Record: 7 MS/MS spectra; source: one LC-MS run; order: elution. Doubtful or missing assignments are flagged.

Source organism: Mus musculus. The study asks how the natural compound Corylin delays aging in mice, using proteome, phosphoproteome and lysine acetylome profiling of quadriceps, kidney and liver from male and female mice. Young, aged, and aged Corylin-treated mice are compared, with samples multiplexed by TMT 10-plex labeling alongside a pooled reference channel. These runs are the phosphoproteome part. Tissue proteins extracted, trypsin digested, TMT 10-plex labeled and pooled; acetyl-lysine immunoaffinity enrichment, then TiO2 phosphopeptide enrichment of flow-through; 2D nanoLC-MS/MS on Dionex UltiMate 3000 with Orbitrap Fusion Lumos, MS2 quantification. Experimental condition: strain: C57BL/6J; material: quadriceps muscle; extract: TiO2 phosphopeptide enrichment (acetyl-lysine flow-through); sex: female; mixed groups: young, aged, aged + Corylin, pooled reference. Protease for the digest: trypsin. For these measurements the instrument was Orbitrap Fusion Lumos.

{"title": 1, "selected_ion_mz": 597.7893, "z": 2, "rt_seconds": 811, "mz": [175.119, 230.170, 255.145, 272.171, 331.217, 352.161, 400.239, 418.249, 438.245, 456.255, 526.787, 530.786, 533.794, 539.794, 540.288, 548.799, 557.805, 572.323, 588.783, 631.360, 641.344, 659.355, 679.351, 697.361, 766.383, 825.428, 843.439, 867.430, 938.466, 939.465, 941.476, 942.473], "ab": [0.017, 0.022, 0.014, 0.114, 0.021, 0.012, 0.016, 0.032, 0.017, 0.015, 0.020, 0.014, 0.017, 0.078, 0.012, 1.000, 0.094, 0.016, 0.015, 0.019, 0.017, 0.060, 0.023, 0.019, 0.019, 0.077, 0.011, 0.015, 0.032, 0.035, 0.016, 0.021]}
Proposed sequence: [+229.1629]-TSPGSPS[+79.9663]PR
Match probability: 85%
Alternative assignments: [+229.1629]-TSPGS[+79.9663]PSPR - 15%
Modifications: a TMT 6/10/11-plex tag on the N-terminus and phosphorylation on S7; Mass error: -0.3 ppm; Intensity explained: 78%; Residues the ladder does not order: P3-G4, P6-S7
Assigned peaks for the leading candidate: y1+ at 175.119, whole tag at 230.170, y2-NH3+ at 255.145, y2+ at 272.171, b1+ at 331.217, b2-H2O+ at 400.239, b2+ at 418.249, y4-H3PO4+ at 438.245, prec-H3PO4++ at 548.799, b4+ at 572.323, prec-H2O++ at 588.783, a5+ at 631.360, b5-H2O+ at 641.344, b5+ at 659.355, y7-H3PO4+ at 679.351, y8-H3PO4+ at 766.383, b7-H3PO4+ at 825.428

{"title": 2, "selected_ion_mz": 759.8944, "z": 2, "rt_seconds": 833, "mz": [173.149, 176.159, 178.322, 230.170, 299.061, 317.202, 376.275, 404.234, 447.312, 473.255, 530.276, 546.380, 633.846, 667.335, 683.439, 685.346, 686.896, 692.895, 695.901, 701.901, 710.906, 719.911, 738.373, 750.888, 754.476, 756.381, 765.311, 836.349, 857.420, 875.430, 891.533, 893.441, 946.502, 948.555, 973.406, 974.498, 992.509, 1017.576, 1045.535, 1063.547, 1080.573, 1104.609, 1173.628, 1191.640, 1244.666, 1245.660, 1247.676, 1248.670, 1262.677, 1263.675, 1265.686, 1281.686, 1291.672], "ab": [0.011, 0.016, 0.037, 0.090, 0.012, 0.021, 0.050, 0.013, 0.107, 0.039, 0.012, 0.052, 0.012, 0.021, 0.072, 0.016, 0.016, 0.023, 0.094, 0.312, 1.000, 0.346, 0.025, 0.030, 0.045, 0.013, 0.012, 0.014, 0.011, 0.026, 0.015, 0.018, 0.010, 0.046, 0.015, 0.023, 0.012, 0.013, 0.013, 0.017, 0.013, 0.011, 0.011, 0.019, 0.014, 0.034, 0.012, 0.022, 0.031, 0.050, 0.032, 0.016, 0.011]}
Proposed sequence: [+229.1629]-SSS[+79.9663]GHAHVAK[+229.1629]
Match probability: 98%
Modifications: a TMT 6/10/11-plex tag on the N-terminus, phosphorylation on S3 and a TMT 6/10/11-plex tag on K10; Mass error: -1.0 ppm; Intensity explained: 59%; Residues the ladder does not order: none
Assigned peaks: whole tag at 230.170, b1+ at 317.202, y1+ at 376.275, b2+ at 404.234, y2+ at 447.312, b3-H3PO4+ at 473.255, b4-H3PO4+ at 530.276, y3+ at 546.380, b5-H3PO4+ at 667.335, y4+ at 683.439, prec-H3PO4++ at 710.906, b6-H3PO4+ at 738.373, prec-H2O++ at 750.888, y5+ at 754.476, b5+ at 765.311, b6+ at 836.349, b7-H3PO4+ at 875.430, y6+ at 891.533, y7+ at 948.555, b7+ at 973.406, b8-H3PO4+ at 974.498, y8-H3PO4+ at 1017.576, b9-H3PO4+ at 1045.535, y9-H3PO4+ at 1104.609

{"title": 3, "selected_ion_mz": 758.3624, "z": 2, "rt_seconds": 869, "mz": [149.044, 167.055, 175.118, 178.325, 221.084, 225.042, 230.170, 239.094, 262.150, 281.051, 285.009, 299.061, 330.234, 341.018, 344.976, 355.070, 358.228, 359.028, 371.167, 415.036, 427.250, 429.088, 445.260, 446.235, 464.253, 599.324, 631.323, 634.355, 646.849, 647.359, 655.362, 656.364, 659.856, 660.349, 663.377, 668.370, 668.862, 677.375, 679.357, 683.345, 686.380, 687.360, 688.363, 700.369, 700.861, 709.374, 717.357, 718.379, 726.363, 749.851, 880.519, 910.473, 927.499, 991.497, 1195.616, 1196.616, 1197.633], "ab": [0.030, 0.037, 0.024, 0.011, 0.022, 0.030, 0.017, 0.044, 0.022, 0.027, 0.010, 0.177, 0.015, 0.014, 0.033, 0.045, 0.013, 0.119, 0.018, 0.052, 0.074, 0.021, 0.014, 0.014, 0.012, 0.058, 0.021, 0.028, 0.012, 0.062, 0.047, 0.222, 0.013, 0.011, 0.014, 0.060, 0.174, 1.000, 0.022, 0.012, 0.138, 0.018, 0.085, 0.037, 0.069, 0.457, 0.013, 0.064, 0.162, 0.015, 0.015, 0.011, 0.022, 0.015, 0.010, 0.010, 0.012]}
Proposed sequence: [+229.1629]-GAS[+79.9663]PVREM[+15.9949]TSR
Match probability: 80%
Alternative assignments: [+229.1629]-GASPVREM[+15.9949]T[+79.9663]SR - 10%
Assigned peaks for the leading candidate: y1+ at 175.118, whole tag at 230.170, y2+ at 262.150, a2+ at 330.234, b2+ at 358.228, b3-H3PO4+ at 427.250, y4-CH4SO+ at 446.235, prec-H3PO4++ at 709.374, prec-CH4SO++ at 726.363, prec-NH3++ at 749.851, y8-CH4SO+ at 927.499, y8+ at 991.497

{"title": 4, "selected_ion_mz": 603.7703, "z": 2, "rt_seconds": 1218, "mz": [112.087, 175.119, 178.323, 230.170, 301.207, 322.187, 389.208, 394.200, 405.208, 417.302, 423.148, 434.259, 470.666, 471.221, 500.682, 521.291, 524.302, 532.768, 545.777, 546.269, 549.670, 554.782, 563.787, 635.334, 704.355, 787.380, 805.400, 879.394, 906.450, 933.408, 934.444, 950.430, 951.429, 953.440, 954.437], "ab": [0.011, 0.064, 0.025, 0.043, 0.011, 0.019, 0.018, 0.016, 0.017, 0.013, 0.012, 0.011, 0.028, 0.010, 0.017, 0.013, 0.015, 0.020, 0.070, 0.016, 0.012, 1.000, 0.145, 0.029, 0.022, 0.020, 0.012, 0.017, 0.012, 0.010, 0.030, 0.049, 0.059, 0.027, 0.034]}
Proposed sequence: [+229.1629]-GFSNS[+79.9663]TER
Match probability: 98%
Modifications: a TMT 6/10/11-plex tag on the N-terminus and phosphorylation on S5; Mass error: -1.7 ppm; Intensity explained: 65%; Residues the ladder does not order: G1-F2, T6-E7
Assigned peaks: imm. R-NH3 at 112.087, y1+ at 175.119, whole tag at 230.170, y3+ at 405.208, b2+ at 434.259, b3+ at 521.291, prec-H3PO4++ at 554.782, b4+ at 635.334, b5-H3PO4+ at 704.355, b6-H3PO4+ at 805.400, b7-H3PO4+ at 934.444

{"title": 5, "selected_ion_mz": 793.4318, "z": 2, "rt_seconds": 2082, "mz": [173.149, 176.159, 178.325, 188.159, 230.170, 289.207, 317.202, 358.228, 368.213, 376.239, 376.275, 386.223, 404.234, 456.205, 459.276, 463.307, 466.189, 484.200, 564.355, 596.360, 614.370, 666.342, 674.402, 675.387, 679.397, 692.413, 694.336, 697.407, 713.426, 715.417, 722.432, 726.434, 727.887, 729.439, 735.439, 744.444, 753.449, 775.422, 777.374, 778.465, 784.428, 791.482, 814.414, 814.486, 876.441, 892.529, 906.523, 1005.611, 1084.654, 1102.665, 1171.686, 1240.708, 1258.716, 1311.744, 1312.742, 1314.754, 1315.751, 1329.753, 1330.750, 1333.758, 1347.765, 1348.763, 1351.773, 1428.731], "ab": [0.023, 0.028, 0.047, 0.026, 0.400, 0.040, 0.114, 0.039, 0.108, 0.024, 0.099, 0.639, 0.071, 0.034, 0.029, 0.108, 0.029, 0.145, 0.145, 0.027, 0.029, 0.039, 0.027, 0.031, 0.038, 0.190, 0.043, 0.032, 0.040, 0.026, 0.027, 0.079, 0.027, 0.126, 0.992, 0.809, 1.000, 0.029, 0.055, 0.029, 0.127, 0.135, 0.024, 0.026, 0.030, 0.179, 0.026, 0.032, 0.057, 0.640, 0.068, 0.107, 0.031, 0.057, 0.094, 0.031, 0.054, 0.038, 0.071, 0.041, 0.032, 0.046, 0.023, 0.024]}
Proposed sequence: [+229.1629]-SS[+79.9663]PITVQTSK[+229.1629]
Match probability: 99%
Modifications: a TMT 6/10/11-plex tag on the N-terminus, phosphorylation on S2 and a TMT 6/10/11-plex tag on K10; Mass error: -2.5 ppm; Intensity explained: 55%; Residues the ladder does not order: none
Assigned peaks: whole tag at 230.170, a1+ at 289.207, b1+ at 317.202, y1+ at 376.275, b2-H3PO4+ at 386.223, a2+ at 456.205, y2+ at 463.307, b2-H2O+ at 466.189, b2+ at 484.200, y3+ at 564.355, b4-H3PO4+ at 596.360, a4+ at 666.342, y4-H2O+ at 674.402, y4-NH3+ at 675.387, y4+ at 692.413, b4+ at 694.336, b5-H3PO4+ at 697.407, prec-H3PO4++ at 744.444, b5-H2O+ at 777.374, prec-H2O++ at 784.428, y5+ at 791.482, b6-H2O+ at 876.441, y6+ at 892.529, y7+ at 1005.611, y8-H2O+ at 1084.654, y8+ at 1102.665, y9-H3PO4+ at 1171.686

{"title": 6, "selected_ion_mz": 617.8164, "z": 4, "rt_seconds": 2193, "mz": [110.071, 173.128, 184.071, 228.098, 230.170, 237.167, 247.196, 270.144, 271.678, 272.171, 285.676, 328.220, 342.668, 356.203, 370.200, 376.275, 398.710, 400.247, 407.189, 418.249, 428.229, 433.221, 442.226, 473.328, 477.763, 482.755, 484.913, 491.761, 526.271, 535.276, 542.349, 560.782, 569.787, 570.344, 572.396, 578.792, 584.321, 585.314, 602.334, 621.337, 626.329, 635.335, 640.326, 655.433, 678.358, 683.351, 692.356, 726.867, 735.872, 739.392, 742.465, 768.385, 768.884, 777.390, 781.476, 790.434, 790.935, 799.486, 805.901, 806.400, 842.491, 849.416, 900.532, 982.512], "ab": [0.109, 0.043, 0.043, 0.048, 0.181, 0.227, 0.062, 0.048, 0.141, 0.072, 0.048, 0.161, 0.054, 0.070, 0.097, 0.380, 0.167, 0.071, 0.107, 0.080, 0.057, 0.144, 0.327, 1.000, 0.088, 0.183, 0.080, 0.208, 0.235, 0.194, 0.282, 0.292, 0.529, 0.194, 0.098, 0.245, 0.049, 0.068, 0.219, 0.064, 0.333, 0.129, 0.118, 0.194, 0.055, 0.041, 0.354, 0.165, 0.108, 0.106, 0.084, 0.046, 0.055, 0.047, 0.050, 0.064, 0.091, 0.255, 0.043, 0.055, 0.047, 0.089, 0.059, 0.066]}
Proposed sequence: [+229.1629]-STPSHGSVSSLNSTGSLS[+79.9663]PK[+229.1629]
Match probability: 99%
Modifications: a TMT 6/10/11-plex tag on the N-terminus, phosphorylation on S18 and a TMT 6/10/11-plex tag on K20; Mass error: +0.1 ppm; Intensity explained: 79%; Residues the ladder does not order: S1-T2, P3-S4, T14-L17
Assigned peaks: imm. H at 110.071, whole tag at 230.170, y2++ at 237.167, y3-H3PO4++ at 271.678, y4-H3PO4++ at 328.220, b5++ at 370.200, y1+ at 376.275, b6++ at 398.710, b2+ at 418.249, b7-H2O++ at 433.221, b7++ at 442.226, y2+ at 473.328, b8-H2O++ at 482.755, b8++ at 491.761, b9-H2O++ at 526.271, b9++ at 535.276, y3-H3PO4+ at 542.349, b10-H2O++ at 569.787, b10++ at 578.792, b4-H2O+ at 584.321, b4+ at 602.334, b11-H2O++ at 626.329, b11++ at 635.335, y3+ at 640.326, y4-H3PO4+ at 655.433, b12-H2O++ at 683.351, b12++ at 692.356, b13-H2O++ at 726.867, b13++ at 735.872, b5+ at 739.392, y5-H3PO4+ at 742.465, b14-H2O++ at 777.390, y6-H3PO4+ at 799.486, b15-H2O++ at 805.901, b15-NH3++ at 806.400, b16-H2O++ at 849.416, y7-H3PO4+ at 900.532, b8+ at 982.512

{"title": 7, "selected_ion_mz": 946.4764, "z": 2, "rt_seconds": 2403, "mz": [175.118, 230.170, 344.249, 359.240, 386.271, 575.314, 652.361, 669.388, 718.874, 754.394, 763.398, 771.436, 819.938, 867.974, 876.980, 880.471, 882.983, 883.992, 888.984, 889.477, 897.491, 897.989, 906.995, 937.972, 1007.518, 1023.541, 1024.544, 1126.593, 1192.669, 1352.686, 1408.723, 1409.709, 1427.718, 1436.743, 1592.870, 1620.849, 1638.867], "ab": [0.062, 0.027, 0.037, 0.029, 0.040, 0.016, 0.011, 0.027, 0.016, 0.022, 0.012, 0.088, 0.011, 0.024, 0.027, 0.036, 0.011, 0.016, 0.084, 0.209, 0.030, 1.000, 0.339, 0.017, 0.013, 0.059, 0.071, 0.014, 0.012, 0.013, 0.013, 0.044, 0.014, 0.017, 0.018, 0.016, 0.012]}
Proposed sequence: [+229.1629]-RGPEVEGS[+79.9663]PVSEALR
Match probability: 99%
Modifications: a TMT 6/10/11-plex tag on the N-terminus and phosphorylation on S8; Mass error: -1.1 ppm; Intensity explained: 20%; Residues the ladder does not order: G2-E4, V5-E6, G7-S8, P9-V10, S11-E12, A13-L14
Assigned peaks: y1+ at 175.118, whole tag at 230.170, y3+ at 359.240, b1+ at 386.271, y5+ at 575.314, b4-NH3+ at 652.361, b4+ at 669.388, y7+ at 771.436, b6-NH3+ at 880.471, b6+ at 897.491, b8-H3PO4+ at 1023.541, b8-H3PO4+ isotope at 1024.544